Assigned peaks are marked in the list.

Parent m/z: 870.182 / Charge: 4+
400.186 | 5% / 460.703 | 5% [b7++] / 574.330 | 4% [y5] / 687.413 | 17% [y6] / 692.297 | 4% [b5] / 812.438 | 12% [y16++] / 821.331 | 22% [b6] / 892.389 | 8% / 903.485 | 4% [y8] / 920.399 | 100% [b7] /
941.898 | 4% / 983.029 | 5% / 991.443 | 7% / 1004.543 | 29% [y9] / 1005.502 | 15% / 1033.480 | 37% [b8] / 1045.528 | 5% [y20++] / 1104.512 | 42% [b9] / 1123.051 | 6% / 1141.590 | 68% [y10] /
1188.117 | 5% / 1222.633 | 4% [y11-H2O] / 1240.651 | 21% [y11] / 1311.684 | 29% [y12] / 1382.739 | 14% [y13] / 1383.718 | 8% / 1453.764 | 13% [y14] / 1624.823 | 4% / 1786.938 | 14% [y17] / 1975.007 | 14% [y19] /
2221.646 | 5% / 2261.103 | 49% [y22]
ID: (cam)-FKDEDEVIALGNDSTYGLAAAVHTTDLNTAIR
Est. probability: 0.55
Could also be: FK(cam)DEDEVIALGNDSTYGLAAAVHTTDLNTAIR (confidence 0.05); none of these (confidence 0.40)

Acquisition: Source organism: Verticillium dahliae JR2. Digestion of the proteins employed trypsin. Tandem mass spectra were obtained on Q Exactive HF. Multiply charged fragments may be listed at their singly charged m/z, since the data were charge-deconvoluted.